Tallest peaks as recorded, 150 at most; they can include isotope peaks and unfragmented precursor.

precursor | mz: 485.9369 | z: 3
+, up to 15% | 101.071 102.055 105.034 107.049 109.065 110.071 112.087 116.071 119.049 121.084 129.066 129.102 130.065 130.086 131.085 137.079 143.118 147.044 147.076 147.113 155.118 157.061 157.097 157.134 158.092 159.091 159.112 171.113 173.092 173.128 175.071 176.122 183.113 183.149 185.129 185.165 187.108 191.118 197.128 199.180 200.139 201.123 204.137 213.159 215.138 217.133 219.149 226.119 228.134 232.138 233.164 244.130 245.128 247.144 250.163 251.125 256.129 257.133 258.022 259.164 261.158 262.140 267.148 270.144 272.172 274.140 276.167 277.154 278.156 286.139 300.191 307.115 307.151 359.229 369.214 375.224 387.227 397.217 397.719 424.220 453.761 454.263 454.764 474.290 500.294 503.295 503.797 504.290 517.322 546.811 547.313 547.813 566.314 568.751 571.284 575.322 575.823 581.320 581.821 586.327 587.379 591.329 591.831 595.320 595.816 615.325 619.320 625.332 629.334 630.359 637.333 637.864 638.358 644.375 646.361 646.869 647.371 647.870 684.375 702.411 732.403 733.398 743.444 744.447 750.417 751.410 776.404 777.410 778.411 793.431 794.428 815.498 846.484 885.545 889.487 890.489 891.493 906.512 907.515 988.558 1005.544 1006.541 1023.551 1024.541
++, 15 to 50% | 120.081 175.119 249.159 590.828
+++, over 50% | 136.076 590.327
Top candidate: YLSSVLFESVRR
Certainty: 0.99
Mods: none; Elemental formula: C66H106N18O19; Monoisotopic mass: 1454.7882 Da; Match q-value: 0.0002; Precursor neutral mass: 1454.789 Da; Residues the ladder does not order: S9-R11
Peaks accounted for: 102.055 imm. E, 112.087 imm. R-NH3, 120.081 imm. F, 121.084 imm. F isotope, 136.076 imm. Y, 137.079 imm. Y isotope, 147.076 internal SS-CO, 157.061 internal SS-H2O, 158.092 y(1)-NH3, 159.112 internal SV-CO, 173.128 internal LS-CO, 175.071 internal SS, 175.119 y(1), 176.122 y(1) isotope, 183.113 internal LS-H2O, 185.165 internal VL-CO, 187.108 internal SV, 201.123 internal LS, 213.159 internal VL, 233.164 internal LF-CO, 249.159 a(2), 250.163 a(2) isotope, 256.129 internal SSV-H2O, 257.133 internal SSV-H2O isotope, 259.164 y(4)++, 261.158 internal LF, 274.140 internal SSV, 277.154 b(2), 278.156 b(2) isotope, 300.191 internal SVL, 387.227 internal LSSV, 397.217 y(6)++, 397.719 y(6)++ isotope, 453.761 y(7)++, 454.263 y(7)++ isotope, 454.764 y(7)++ 2nd isotope, 500.294 y(4)-NH3, 503.295 y(8)++, 503.797 y(8)++ isotope, 517.322 y(4), 546.811 y(9)++, 547.313 y(9)++ isotope, 547.813 y(9)++ 2nd isotope, 581.320 y(10)-H2O++, 581.821 y(10)-H2O++ isotope, 590.327 y(10)++, 590.828 y(10)++ isotope, 591.329 y(10)++ 2nd isotope, 591.831 y(10)++ 3rd isotope, 629.334 y(5)-NH3, 637.864 y(11)-H2O++, 646.361 y(5), 646.869 y(11)++, 647.371 y(11)++ isotope, 647.870 y(11)++ 2nd isotope, 776.404 y(6)-NH3, 777.410 y(6)-NH3 isotope, 778.411 y(6)-NH3 2nd isotope, 793.431 y(6), 794.428 y(6) isotope, 889.487 y(7)-NH3, 890.489 y(7)-NH3 isotope, 891.493 y(7)-NH3 2nd isotope, 906.512 y(7), 907.515 y(7) isotope, 988.558 y(8)-NH3

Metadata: Taxon: Nicotiana benthamiana. Proteins were digested with trypsin. Spectra were acquired on Q Exactive.